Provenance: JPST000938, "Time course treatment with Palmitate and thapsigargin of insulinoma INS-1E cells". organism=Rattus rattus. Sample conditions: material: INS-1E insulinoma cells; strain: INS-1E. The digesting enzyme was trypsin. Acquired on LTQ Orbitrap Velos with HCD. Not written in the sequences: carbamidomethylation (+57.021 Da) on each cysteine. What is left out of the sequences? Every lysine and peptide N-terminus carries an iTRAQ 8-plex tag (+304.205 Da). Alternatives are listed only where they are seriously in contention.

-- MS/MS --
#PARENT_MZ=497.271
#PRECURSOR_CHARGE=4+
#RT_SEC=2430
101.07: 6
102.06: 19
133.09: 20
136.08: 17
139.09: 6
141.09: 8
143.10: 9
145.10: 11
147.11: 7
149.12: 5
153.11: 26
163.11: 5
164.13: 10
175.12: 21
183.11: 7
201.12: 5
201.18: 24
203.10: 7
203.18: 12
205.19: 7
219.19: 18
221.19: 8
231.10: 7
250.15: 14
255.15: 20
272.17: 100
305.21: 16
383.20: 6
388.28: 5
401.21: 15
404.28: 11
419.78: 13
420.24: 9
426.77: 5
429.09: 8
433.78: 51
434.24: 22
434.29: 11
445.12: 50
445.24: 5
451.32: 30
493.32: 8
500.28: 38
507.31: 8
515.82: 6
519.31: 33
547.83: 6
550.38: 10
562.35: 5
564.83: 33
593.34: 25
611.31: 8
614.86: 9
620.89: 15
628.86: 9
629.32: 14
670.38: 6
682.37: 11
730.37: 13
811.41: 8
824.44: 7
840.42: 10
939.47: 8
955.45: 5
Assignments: [(175.12, "y1"), (272.17, "y2"), (401.21, "y3"), (500.28, "y4"), (629.32, "y5"), (730.37, "y6"), (434.24, "b1"), (433.78, "b2²⁺"), (507.31, "b3²⁺"), (564.83, "b4²⁺"), (593.34, "b5²⁺"), (628.86, "b6²⁺"), (255.15, "y2-NH3"), (383.20, "y3-H2O"), (611.31, "y5-H2O"), (840.42, "y8-H2O"), (955.45, "y9-H2O"), (670.38, "b7-H2O²⁺"), (203.10, "internal TE-CO"), (231.10, "internal TE"), (102.06, "imm. E"), (305.21, "intact tag")]
Best candidate: EKFDGATEVEPR
Assignment confidence: 90%
Alternatives: none
Chemical formula: C73[13C]14H140N22[15N]2O28
Theoretical neutral mass: 1985.0679 Da
Share of listed intensity explained: 48%
Neutral mass: 1985.055 Da
Residues the ladder does not order: none